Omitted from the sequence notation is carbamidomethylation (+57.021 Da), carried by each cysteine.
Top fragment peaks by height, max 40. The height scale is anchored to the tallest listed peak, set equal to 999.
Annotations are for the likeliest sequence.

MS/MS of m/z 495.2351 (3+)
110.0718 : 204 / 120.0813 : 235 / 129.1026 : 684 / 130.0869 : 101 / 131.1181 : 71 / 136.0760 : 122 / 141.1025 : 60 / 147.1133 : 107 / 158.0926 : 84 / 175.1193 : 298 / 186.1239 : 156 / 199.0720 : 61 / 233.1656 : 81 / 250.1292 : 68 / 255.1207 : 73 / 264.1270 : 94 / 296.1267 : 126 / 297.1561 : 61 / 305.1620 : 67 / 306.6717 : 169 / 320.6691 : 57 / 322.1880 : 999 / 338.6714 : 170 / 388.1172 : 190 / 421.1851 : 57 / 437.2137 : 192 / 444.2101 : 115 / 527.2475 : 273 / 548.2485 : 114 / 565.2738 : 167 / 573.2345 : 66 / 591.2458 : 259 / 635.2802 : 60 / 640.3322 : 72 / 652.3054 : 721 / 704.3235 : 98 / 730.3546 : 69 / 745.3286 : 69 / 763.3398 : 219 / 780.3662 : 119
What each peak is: 175.12 y1 +R, 322.19 y2 +F, 437.21 y3 +D, 565.27 y4 +Q, 652.31 y5 +S, 780.37 y6 +Q, 186.12 b2 +GK, 444.21 b4 +EE, 591.25 b5 +M[Oxidation], 296.13 b5++, 704.32 b6 +L, 158.09 y1-NH3, 305.16 y2-NH3, 548.25 y4-NH3, 635.28 y5-NH3, 763.34 y6-NH3, 297.16 b3-H2O, 527.25 b5-CH4SO, 573.23 b5-H2O, 640.33 b6-CH4SO, 120.08 imm(F)
Peptide: GKEEM[Oxidation]LQSQDFR
Assignment confidence: firm, 99%
Alternative assignments: none
PTMs: oxidation on M5 | Formula: C61H98N18O23S | Monoisotopic mass: 1482.6773 Da | Backbone bonds with an ion: 9 of 11 | Neutral mass: 1482.683 Da | Stretches of unproven order: G1-K2

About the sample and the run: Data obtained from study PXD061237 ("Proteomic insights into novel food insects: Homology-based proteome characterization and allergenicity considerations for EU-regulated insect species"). Recorded for this sample: material: dried whole insect powder. Enzyme: trypsin. Instrument of acquisition: Q Exactive HF.